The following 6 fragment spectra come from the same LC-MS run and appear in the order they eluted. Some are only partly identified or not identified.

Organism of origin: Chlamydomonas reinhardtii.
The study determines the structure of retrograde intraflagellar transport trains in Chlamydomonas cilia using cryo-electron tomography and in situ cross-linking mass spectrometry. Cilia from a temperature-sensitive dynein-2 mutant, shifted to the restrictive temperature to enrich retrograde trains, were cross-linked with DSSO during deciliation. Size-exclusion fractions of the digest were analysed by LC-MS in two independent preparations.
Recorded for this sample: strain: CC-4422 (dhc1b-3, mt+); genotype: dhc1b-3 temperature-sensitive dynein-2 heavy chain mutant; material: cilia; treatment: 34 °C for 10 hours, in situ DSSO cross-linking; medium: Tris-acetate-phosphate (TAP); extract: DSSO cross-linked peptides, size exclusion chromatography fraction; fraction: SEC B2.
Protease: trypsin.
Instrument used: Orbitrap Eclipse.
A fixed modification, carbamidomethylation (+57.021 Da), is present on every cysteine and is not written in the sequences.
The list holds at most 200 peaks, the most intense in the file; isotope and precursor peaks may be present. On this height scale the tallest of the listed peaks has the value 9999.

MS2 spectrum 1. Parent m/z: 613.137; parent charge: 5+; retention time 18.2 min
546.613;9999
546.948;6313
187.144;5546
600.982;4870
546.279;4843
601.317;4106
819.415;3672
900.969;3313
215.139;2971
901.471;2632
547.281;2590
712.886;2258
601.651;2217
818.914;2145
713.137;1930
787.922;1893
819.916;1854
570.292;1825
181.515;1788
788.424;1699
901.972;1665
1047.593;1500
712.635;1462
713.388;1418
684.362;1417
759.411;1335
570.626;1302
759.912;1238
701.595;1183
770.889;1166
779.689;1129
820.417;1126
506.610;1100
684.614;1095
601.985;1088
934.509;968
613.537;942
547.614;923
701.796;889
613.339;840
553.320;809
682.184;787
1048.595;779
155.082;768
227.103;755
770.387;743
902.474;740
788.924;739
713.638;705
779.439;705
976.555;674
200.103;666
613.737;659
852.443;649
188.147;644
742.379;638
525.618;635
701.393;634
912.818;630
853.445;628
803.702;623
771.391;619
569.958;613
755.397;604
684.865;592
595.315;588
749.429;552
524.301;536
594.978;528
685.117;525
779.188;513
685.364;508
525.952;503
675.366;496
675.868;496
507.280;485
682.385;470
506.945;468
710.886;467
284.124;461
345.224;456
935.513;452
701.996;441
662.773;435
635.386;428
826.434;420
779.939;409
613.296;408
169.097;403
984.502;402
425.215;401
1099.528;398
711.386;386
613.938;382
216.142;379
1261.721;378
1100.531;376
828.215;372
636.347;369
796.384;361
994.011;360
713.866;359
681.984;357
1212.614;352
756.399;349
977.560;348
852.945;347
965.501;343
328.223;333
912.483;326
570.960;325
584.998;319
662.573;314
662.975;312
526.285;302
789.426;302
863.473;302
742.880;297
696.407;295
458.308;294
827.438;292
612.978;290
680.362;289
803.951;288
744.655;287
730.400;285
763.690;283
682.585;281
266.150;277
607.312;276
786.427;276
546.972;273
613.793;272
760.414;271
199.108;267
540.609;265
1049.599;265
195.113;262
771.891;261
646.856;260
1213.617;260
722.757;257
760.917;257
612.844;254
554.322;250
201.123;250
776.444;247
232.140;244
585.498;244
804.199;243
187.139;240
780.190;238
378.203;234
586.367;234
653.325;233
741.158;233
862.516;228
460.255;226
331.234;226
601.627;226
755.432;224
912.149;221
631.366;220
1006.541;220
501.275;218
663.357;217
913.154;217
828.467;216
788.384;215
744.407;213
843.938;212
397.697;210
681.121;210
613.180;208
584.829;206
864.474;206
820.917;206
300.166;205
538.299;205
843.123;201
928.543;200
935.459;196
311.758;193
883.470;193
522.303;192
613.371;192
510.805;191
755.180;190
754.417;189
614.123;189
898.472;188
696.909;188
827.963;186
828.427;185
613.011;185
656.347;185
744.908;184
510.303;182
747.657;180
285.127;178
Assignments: 331.234 is y3; 776.444 is y7; 1006.541 is y9; 646.856 is y12^2+; 675.366 is y13^2+; 710.886 is y14^2+; 759.411 is y15^2+; 506.610 is y15^3+; 787.922 is y16^2+; 525.618 is y16^3+; 852.443 is y17^2+; 900.969 is y18^2+; 600.982 is y18^3+; 912.149 is y28^3+; 215.139 is b2; 328.223 is b3; 1261.721 is b13; 631.366 is b13^2+; 744.407 is b15^2+; 201.123 is y2-NH3; 843.938 is y17-NH3^2+; 984.502 is y21-H2O^2+; 187.144 is a2; 284.124 is int. PEG; 188.147 is a2 M+1; 216.142 is b2 M+1; 285.127 is int. PEG M+1; 506.945 is y15^3+ M+1; 507.280 is y15^3+ M+2; 525.952 is y16^3+ M+1; 526.285 is y16^3+ M+2; 601.317 is y18^3+ M+1; 601.651 is y18^3+ M+2; 601.985 is y18^3+ M+3; 675.868 is y13^2+ M+1; 711.386 is y14^2+ M+1; 744.908 is b15^2+ M+1; 759.912 is y15^2+ M+1; 760.414 is y15^2+ M+2; 760.917 is y15^2+ M+3; 788.424 is y16^2+ M+1; 788.924 is y16^2+ M+2; 789.426 is y16^2+ M+3; 852.945 is y17^2+ M+1; 853.445 is y17^2+ M+2; 901.471 is y18^2+ M+1; 901.972 is y18^2+ M+2; 902.474 is y18^2+ M+3; 912.483 is y28^3+ M+1; 912.818 is y28^3+ M+2; 913.154 is y28^3+ M+3
Putative peptide: TLISAIHLNLGGAPEGPAGTGKTETTKDLAK
Confidence in the match: probable
PTMs: none
Backbone bonds with an ion: 12 of 30
Another precursor seems to contribute: APPPPPPSM[Oxidation]PPRPAVPVHLQHLVRPGSASVGALIGR, 6+, precursor 612.34. Ions: 169.097 is b2; 232.140 is y2; 266.150 is b3; 345.224 is y3; 458.308 is y4; 460.255 is b5; 586.367 is y6

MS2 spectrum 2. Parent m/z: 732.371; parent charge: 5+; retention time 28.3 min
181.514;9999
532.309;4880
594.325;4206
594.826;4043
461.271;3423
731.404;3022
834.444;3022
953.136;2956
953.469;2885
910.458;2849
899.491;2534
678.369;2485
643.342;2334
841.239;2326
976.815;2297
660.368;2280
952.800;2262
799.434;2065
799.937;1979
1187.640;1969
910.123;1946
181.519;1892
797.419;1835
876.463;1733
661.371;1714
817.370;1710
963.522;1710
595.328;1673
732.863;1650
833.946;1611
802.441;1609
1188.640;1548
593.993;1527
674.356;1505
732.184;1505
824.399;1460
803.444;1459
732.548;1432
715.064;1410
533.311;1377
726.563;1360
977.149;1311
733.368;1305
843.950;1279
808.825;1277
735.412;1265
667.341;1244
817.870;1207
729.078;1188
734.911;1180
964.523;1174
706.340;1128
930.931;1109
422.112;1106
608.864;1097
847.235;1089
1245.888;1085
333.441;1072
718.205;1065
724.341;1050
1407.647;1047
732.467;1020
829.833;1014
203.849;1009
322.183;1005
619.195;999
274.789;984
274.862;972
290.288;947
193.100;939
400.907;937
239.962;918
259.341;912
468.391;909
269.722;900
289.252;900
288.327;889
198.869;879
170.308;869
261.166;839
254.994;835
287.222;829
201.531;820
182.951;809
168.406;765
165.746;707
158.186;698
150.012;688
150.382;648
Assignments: 461.271 is y5; 532.309 is y6; 660.368 is y7; 802.441 is y9; 817.370 is y16^2+; 930.931 is y18^2+; 824.399 is y24^3+; 1187.640 is b11; 594.325 is b11^2+; 678.369 is b13^2+; 734.911 is b14^2+; 799.434 is b15^2+; 899.491 is b17^2+; 963.522 is b18^2+; 952.800 is b26^3+; 643.342 is y7-NH3; 833.946 is b16-H2O^2+; 533.311 is y6 M+1; 594.826 is b11^2+ M+1; 595.328 is b11^2+ M+2; 661.371 is y7 M+1; 735.412 is b14^2+ M+1; 799.937 is b15^2+ M+1; 803.444 is y9 M+1; 817.870 is y16^2+ M+1; 834.444 is b16-H2O^2+ M+1; 953.136 is b26^3+ M+1; 953.469 is b26^3+ M+2; 1188.640 is b11 M+1
Putative peptide: SPADHKPLELVPALESLQVNDKDDDEAAQAGGLSK
Confidence in the match: probable
PTMs: none
Backbone bonds with an ion: 11 of 34

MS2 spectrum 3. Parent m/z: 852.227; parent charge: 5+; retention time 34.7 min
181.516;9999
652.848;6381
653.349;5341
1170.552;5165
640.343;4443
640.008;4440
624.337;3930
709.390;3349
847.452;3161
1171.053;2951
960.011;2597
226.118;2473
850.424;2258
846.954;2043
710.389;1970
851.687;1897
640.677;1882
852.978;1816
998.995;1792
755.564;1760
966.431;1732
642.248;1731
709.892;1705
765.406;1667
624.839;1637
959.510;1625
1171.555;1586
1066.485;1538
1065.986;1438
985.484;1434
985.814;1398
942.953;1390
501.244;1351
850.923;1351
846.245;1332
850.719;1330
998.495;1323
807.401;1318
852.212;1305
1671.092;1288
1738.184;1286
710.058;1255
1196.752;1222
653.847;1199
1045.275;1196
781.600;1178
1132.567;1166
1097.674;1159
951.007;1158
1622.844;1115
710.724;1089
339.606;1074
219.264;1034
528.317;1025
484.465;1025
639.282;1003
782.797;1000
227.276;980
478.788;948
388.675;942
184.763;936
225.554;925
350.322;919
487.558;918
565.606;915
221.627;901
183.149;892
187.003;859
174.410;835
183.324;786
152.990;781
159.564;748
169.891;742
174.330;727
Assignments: 624.337 is y12^2+; 652.848 is y13^2+; 709.390 is y14^2+; 846.954 is y16^2+; 959.510 is y18^2+; 640.008 is y18^3+; 710.058 is y20^3+; 642.248 is b7; 966.431 is b18^2+; 1170.552 is b22^2+; 226.118 is int. GPA; 501.244 is int. PQFQ; 624.839 is y12^2+ M+1; 640.343 is y18^3+ M+1; 640.677 is y18^3+ M+2; 653.349 is y13^2+ M+1; 653.847 is y13^2+ M+2; 709.892 is y14^2+ M+1; 710.389 is y20^3+ M+1; 710.724 is y20^3+ M+2; 847.452 is y16^2+ M+1; 960.011 is y18^2+ M+1; 1171.053 is b22^2+ M+1; 1171.555 is b22^2+ M+2
Putative peptide: TGSGSHDPPQQQQQQQQAPTPLPQFQLGPGGPALHMLQAR
Confidence in the match: uncertain

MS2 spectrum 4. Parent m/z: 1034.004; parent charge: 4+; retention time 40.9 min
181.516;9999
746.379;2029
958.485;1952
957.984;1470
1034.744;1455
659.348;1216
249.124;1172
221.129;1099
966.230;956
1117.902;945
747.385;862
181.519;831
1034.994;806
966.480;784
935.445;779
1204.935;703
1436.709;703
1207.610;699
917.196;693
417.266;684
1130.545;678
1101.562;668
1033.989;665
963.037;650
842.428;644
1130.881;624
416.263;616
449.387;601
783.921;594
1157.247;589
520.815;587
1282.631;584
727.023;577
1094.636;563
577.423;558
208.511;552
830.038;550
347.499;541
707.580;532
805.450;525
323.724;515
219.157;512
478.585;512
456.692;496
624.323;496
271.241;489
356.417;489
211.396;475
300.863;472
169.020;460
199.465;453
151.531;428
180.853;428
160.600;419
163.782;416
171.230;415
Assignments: 416.263 is y3; 659.348 is y6; 746.379 is y7; 1101.562 is y10; 1207.610 is b21^2+; 935.445 is b24^3+; 842.428 is y8-NH3; 747.385 is y7 M+1
Putative peptide: ESYIHPQFNADVM[Oxidation]KPLTIEALM[Oxidation]DQEVQNLSGGELQR
Confidence in the match: uncertain

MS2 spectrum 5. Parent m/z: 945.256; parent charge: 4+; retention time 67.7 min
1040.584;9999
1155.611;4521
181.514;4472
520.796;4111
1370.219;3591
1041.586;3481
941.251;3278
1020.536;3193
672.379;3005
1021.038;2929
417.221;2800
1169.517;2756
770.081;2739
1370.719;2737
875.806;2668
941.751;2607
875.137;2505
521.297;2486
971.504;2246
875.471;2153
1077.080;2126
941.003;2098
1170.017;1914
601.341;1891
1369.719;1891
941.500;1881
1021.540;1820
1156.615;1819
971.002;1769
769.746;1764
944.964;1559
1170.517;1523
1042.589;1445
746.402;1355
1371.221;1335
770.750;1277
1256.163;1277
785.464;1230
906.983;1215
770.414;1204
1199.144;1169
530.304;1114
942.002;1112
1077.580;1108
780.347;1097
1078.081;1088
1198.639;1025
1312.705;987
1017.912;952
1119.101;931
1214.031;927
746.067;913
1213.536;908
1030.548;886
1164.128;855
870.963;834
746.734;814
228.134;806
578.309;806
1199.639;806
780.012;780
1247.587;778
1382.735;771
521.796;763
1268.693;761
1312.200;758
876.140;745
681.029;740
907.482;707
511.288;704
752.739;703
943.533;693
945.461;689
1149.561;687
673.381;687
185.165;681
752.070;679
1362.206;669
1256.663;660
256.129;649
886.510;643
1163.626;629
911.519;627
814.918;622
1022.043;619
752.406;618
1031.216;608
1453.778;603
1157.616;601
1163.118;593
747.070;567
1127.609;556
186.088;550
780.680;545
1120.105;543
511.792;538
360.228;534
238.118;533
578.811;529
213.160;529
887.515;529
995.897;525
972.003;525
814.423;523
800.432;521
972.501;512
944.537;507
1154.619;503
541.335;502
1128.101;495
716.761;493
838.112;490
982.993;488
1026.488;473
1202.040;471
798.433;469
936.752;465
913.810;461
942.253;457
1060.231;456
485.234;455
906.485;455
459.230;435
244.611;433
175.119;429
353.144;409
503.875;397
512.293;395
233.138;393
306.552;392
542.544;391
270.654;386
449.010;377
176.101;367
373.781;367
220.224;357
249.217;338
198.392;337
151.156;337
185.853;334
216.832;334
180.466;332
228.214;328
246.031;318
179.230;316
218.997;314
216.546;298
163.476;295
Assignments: 175.119 is y1; 417.221 is y3; 530.304 is y4; 601.341 is y5; 672.379 is y6; 785.464 is y7; 886.510 is y8; 943.533 is y9; 1040.584 is y10; 520.796 is y10^2+; 1155.611 is y11; 578.309 is y11^2+; 1268.693 is y12; 1382.735 is y13; 1453.778 is y14; 541.335 is b5; 798.433 is b8; 911.519 is b9; 814.423 is b15^2+; 870.963 is b16^2+; 906.485 is b17^2+; 971.002 is b18^2+; 1020.536 is b19^2+; 1077.080 is b20^2+; 1127.609 is b21^2+; 752.070 is b21^3+; 1163.118 is b22^2+; 1198.639 is b23^2+; 1312.200 is b25^2+; 875.137 is b25^3+; 1369.719 is b26^2+; 512.293 is y4-H2O; 941.003 is precursor-NH3^4+; 185.165 is int. VL-CO; 186.088 is int. AN; 213.160 is int. VL; 228.134 is int. NL; 238.118 is int. PGT-H2O; 256.129 is int. PGT; 511.288 is int. PGTLAA; 521.297 is y10^2+ M+1; 521.796 is y10^2+ M+2; 578.811 is y11^2+ M+1; 673.381 is y6 M+1; 752.406 is b21^3+ M+1; 752.739 is b21^3+ M+2; 814.918 is b15^2+ M+1; 875.471 is b25^3+ M+1; 875.806 is b25^3+ M+2; 876.140 is b25^3+ M+3; 887.515 is y8 M+1; 941.251 is precursor-NH3^4+ M+1; 941.500 is precursor-NH3^4+ M+2; 941.751 is precursor-NH3^4+ M+3; 944.537 is y9 M+1; 971.504 is b18^2+ M+1; 972.003 is b18^2+ M+2; 972.501 is b18^2+ M+3; 1021.038 is b19^2+ M+1; 1021.540 is b19^2+ M+2; 1022.043 is b19^2+ M+3; 1041.586 is y10 M+1; 1042.589 is y10 M+2; 1077.580 is b20^2+ M+1; 1078.081 is b20^2+ M+2; 1128.101 is b21^2+ M+1; 1156.615 is y11 M+1; 1157.616 is y11 M+2; 1163.626 is b22^2+ M+1; 1164.128 is b22^2+ M+2; 1199.144 is b23^2+ M+1; 1199.639 is b23^2+ M+2; 1312.705 is b25^2+ M+1; 1370.219 is b26^2+ M+1; 1370.719 is b26^2+ M+2; 1371.221 is b26^2+ M+3
Putative peptide: KVEALGEALEMKEAQLAEVLTAANLDPGTLAAINQR
Confidence in the match: secure
PTMs: none
Backbone bonds with an ion: 23 of 35

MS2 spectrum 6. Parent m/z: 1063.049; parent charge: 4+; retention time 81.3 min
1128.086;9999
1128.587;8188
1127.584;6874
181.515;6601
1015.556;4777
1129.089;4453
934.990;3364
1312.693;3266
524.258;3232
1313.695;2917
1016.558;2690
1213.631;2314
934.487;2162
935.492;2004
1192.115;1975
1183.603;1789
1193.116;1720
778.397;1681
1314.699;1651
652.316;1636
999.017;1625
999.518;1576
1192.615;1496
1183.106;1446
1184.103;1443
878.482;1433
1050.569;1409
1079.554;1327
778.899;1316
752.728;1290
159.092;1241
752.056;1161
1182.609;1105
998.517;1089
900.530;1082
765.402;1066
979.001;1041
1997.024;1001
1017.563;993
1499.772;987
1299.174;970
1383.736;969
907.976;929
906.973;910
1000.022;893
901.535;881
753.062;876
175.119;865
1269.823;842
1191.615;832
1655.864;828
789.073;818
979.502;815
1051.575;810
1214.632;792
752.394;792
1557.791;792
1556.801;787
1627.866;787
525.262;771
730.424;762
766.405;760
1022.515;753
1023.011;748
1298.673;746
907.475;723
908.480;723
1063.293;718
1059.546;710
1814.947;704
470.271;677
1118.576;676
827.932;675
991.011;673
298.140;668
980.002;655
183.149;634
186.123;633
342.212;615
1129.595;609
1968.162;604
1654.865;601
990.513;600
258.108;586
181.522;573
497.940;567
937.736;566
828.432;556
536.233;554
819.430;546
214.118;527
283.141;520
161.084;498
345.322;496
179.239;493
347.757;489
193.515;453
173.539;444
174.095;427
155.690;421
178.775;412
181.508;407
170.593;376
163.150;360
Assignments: 175.119 is y1; 524.258 is y4; 652.316 is y5; 765.402 is y6; 878.482 is y7; 1050.569 is y9; 1213.631 is y10; 1383.736 is y12; 906.973 is y16^2+; 979.001 is y18^2+; 1022.515 is y19^2+; 1127.584 is y21^2+; 752.056 is y21^3+; 1191.615 is y22^2+; 470.271 is b4; 730.424 is b6; 900.530 is b8; 1015.556 is b9; 1312.693 is b12; 778.397 is b14^2+; 1654.865 is b15; 827.932 is b15^2+; 934.487 is b17^2+; 998.517 is b18^2+; 1118.576 is y21-H2O^2+; 1182.609 is y22-H2O^2+; 186.123 is int. VN-CO; 214.118 is int. VN; 283.141 is int. PAN; 298.140 is int. PAE; 159.092 is Imm-W; 525.262 is y4 M+1; 752.394 is y21^3+ M+1; 752.728 is y21^3+ M+2; 753.062 is y21^3+ M+3; 766.405 is y6 M+1; 778.899 is b14^2+ M+1; 828.432 is b15^2+ M+1; 901.535 is b8 M+1; 907.475 is y16^2+ M+1; 907.976 is y16^2+ M+2; 908.480 is y16^2+ M+3; 934.990 is b17^2+ M+1; 935.492 is b17^2+ M+2; 979.502 is y18^2+ M+1; 980.002 is y18^2+ M+2; 999.017 is b18^2+ M+1; 999.518 is b18^2+ M+2; 1000.022 is b18^2+ M+3; 1016.558 is b9 M+1; 1017.563 is b9 M+2; 1023.011 is y19^2+ M+1; 1051.575 is y9 M+1; 1128.086 is y21^2+ M+1; 1128.587 is y21^2+ M+2; 1129.089 is y21^2+ M+3; 1183.106 is y22-H2O^2+ M+1; 1183.603 is y22-H2O^2+ M+2; 1184.103 is y22-H2O^2+ M+3; 1192.115 is y22^2+ M+1; 1192.615 is y22^2+ M+2; 1193.116 is y22^2+ M+3; 1214.632 is y10 M+1; 1313.695 is b12 M+1; 1314.699 is b12 M+2; 1655.864 is b15 M+1
Putative peptide: RALELFGLDPAEWGVNVQPLSGSPANFAVYTALLQPHDR
Confidence in the match: secure
PTMs: none
Backbone bonds with an ion: 20 of 38